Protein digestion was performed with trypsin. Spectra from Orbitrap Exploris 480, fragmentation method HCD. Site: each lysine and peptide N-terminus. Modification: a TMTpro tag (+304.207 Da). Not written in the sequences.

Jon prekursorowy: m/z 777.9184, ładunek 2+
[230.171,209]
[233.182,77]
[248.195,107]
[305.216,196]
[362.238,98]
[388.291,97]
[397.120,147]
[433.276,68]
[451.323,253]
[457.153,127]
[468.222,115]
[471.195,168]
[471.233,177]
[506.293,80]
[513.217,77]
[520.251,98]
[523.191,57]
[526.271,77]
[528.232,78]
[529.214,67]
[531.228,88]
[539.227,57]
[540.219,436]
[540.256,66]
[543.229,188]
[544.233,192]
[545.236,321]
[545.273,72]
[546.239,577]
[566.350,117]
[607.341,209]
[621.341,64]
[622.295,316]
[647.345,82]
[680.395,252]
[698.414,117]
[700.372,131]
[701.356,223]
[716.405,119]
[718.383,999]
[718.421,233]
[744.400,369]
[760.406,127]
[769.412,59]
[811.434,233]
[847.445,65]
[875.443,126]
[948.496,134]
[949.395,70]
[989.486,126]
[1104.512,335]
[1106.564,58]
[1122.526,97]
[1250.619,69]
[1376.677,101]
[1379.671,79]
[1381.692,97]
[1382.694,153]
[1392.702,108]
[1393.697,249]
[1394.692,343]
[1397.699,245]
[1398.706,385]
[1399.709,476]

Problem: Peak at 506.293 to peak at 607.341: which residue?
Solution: Observed difference: 101.048. Matching residue: threonine (T). Residue mass: 101.048.

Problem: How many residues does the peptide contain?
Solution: A total of 9 residues.

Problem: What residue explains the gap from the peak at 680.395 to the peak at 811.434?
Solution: The observed gap, 131.039, agrees with the residue mass of methionine (M), 131.040.

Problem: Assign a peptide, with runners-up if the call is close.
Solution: GSGTHMNDK [confident]

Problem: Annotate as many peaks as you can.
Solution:
305.216 → tag ion
362.238 → b1
451.323 → y1
506.293 → b3
545.273 → y7-NH3++
566.350 → y2
607.341 → b4
680.395 → y3
716.405 → a5
744.400 → b5
769.412 → parent-NH3++
811.434 → y4
847.445 → a6
875.443 → b6
948.496 → y5
989.486 → b7
1104.512 → b8
1106.564 → y7

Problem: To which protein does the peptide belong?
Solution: Basigin (Bsg, P18572), residues 371 to 379.

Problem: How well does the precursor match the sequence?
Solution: Theoretical m/z = 777.9131, thus error = +6.8 ppm.